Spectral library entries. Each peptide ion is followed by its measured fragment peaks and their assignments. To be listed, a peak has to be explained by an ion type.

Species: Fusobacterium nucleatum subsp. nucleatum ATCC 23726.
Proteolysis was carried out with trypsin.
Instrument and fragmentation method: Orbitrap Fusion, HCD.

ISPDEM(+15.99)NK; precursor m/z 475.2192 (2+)
102.055	41	immonium E
129.102	100	y1-H2O
130.086	33	y1-NH3
147.113	60	y1
173.129	68	a2
201.124	41	b2
375.161	53	y6²⁺
408.196	29	y3
588.262	31	y5-CH4SO
652.263	39	y5
749.312	27	y6
Chance of being right: 95%

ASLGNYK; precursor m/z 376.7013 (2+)
84.081	35	immonium K-NH3
86.097	90	immonium L/I
87.055	12	immonium N
129.102	82	y1-H2O
130.086	51	y1-NH3
131.082	57	a2
136.076	74	immonium Y
147.113	100	y1
159.077	25	b2
240.135	6	SLG-H2O internal
258.145	7	SLG internal
285.156	34	LGN internal
292.166	12	y2-H2O
310.177	90	y2
335.135	8	GNY internal
372.188	7	SLGN internal
407.193	13	y3-NH3
424.220	14	y3
464.215	15	y4-NH3
481.241	78	y4
594.325	19	y5
681.357	9	y6
Chance of being right: 99%

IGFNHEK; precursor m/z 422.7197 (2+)
102.055	10	immonium E
110.071	43	immonium H
120.081	43	immonium F
129.102	86	y1-H2O
130.086	49	y1-NH3
143.118	14	a2
147.113	100	y1
171.113	10	b2
258.145	65	y2-H2O
276.156	45	y2
381.153	12	NHE internal
399.179	10	FNH internal
413.215	36	y3
456.203	33	GFNH internal
510.231	11	y4-NH3
527.258	18	y4
714.324	15	y6-NH3
731.349	43	y6
Chance of being right: 99%

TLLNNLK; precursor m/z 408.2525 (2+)
87.055	3	immonium N
129.103	17	y1-H2O
130.087	7	y1-NH3
147.113	17	y1
187.145	100	a2
197.129	1	b2-H2O
199.181	4	LL-CO internal
200.140	7	LN-CO internal
201.099	1	NN-CO internal
215.140	7	b2
227.176	1	LL internal
228.135	25	LN internal
229.094	13	NN internal
242.187	2	y2-H2O
260.198	17	y2
342.178	25	LNN internal
357.214	6	y3-NH3
374.241	9	y3
455.263	3	LLNN internal
471.258	6	y4-NH3
488.284	9	y4
584.342	2	y5-NH3
601.368	14	y5
Chance of being right: 99%

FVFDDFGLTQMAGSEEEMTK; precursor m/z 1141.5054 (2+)
187.144	24	LT-CO internal
215.139	46	LT internal
219.150	100	a2
230.114	11	TQ internal
235.108	19	FD-CO internal
247.145	58	b2
248.161	25	y2
259.093	14	EE internal
263.103	28	FD internal
318.182	10	FGL internal
320.125	17	DFG internal
362.172	9	y3-NH3
378.131	70	FDD internal
379.202	29	y3
435.153	13	DDFG internal
477.199	11	VFDD internal
490.234	13	y4-H2O
508.245	26	y4
525.200	16	FDDF internal
624.270	12	b5
637.288	32	y5
766.331	19	y6
853.364	22	y7
910.386	64	y8
981.422	57	y9
1112.463	42	y10
1222.516	11	y11-H2O
1223.499	24	y11-NH3
1240.519	10	y11
1323.561	10	y12-H2O
1341.569	49	y12
1511.682	27	y14
Chance of being right: 99%

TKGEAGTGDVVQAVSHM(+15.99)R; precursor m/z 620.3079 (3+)
175.119	25	y1
230.150	30	b2
414.198	15	y7-NH3²⁺
459.215	16	y3
482.248	62	y4-CH4SO
546.247	49	y4
581.317	56	y5-CH4SO
645.317	47	b7
652.354	90	y6-CH4SO
716.352	55	y6
780.413	100	y7-CH4SO
815.390	15	y16²⁺
817.371	75	b9
827.387	15	y7-NH3
844.412	60	y7
879.481	42	y8-CH4SO
898.429	15	b10-H2O
916.439	67	b10
943.480	27	y8
1015.507	18	b11
Chance of being right: 99%